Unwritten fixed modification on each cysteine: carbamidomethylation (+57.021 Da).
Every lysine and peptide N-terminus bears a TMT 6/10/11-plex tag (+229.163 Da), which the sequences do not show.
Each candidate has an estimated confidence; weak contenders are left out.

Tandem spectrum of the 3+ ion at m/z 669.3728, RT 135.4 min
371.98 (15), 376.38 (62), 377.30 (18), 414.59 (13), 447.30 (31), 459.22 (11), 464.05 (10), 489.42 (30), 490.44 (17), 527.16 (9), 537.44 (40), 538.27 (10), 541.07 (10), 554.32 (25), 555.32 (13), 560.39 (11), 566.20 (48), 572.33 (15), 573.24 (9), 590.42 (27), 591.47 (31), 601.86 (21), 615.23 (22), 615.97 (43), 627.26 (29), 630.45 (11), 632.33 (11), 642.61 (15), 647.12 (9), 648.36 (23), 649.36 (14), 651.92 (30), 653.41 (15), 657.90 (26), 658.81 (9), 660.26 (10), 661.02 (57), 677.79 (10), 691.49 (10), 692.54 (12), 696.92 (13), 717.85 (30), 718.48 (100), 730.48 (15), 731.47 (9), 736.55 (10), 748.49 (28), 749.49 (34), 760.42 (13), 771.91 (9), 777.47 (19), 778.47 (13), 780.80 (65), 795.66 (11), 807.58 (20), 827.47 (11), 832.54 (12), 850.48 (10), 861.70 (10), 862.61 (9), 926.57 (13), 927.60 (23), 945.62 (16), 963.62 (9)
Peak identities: 376.38 [y_1+ +K], 447.30 [y_2+ +A], 648.36 [y_4+ +NS], 777.47 [y_5+ +E], 541.07 [y_8++ +M[Oxidation]GV], 590.42 [y_9++ +V], 647.12 [y_10++ +L], 827.47 [b_6+], 926.57 [b_7+ +V], 464.05 [b_7++], 537.44 [b_8++ +M[Oxidation]], 566.20 [b_9++ +G], 780.80 [b_13++], 760.42 [y_12++ or y_5-NH3+], 377.30 [y_1+ M+1]
Candidates, best first:
- DAANILVM[Oxidation]GVENSAK (probable, 90%)
Formula: C80[13C]8H150N20[15N]2O28S; Calculated monoisotopic mass: 2005.0920 Da; Precursor error: +2.3 ppm; Explained intensity: 30%; Bonds covered: 9 of 14; Taxon: Homo sapiens; Neutral mass: 2005.097 Da

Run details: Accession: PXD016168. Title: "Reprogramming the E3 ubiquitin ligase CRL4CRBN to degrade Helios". This one is from Homo sapiens. Recorded for this sample: run type: fraction series; strain: Jurkat; material: cells; health: T-cell acute lymphoblastic leukemia cell line; time: 4 hours; tmt channels: vehicle (DMSO) x3, ALV1 1 µM, ALV2 1 µM; fraction: 15. The sample was digested using trypsin. Run on Orbitrap Fusion Lumos, fragmented with CID. MS2 resolution: low (0.5 m/z tolerance).